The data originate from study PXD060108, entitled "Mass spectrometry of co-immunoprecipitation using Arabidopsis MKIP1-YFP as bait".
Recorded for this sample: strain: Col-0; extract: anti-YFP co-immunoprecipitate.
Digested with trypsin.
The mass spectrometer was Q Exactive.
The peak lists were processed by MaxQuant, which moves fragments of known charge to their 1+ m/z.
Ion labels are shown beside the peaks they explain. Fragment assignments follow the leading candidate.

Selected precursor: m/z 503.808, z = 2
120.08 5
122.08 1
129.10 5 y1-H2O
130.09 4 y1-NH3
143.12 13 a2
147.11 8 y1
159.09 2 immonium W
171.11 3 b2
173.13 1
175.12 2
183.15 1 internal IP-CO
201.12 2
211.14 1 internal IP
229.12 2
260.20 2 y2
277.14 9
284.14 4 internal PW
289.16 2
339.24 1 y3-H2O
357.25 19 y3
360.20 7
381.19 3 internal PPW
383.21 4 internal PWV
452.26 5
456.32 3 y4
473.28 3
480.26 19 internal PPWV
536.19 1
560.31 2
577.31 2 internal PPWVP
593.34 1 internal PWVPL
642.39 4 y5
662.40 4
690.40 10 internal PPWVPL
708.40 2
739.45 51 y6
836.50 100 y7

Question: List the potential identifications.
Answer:
- GIPPWVPLK, 99%